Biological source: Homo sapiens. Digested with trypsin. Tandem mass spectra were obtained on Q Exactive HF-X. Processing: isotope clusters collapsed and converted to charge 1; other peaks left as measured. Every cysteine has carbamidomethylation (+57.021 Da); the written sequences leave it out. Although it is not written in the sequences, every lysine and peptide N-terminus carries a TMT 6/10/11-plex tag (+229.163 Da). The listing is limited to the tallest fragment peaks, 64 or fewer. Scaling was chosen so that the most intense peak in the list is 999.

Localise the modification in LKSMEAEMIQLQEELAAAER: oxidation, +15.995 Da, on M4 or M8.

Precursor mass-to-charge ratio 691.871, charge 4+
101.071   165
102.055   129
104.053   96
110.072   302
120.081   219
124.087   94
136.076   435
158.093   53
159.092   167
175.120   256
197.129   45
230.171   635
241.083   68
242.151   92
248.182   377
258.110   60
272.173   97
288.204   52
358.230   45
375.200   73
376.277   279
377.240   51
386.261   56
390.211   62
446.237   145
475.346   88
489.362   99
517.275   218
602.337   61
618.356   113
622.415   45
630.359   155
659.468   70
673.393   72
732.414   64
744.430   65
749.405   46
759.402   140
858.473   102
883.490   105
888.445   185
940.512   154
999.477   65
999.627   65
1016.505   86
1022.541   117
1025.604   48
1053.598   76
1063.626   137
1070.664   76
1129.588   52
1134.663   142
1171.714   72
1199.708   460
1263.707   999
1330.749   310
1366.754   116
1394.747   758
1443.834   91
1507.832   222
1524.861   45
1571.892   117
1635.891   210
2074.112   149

There is a fit between b5+ at 1063.626, b6+ at 1134.663 and b7+ at 1263.707 and M4, and none between b5+ at 1063.626, b6+ at 1134.663 and b7+ at 1263.707 and M8. The position is M4, as in LKSM(+15.99)EAEMIQLQEELAAAER.

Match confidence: 0.99
Explained peaks: 175.120 y1+ +R, 375.200 y3+ +AE, 446.237 y4+ +A, 517.275 y5+ +A, 630.359 y6+ +L, 759.402 y7+ +E, 888.445 y8+ +E, 1016.505 y9+ +Q, 1129.588 y10+ +L, 1063.626 b5+, 1134.663 b6+ +A, 1263.707 b7+ +E, 1394.747 b8+ +M, 1507.832 b9+ +I, 1635.891 b10+ +Q, 158.093 y1-NH3+, 999.477 y9-NH3+, 999.627 b5-CH4SO+, 1070.664 b6-CH4SO+, 1199.708 b7-CH4SO+, 1330.749 b8-CH4SO+, 1443.834 b9-CH4SO+, 1571.892 b10-CH4SO+, 1366.754 a8+, 101.071 immonium Q, 102.055 immonium E, 104.053 immonium M, 230.171 tag ion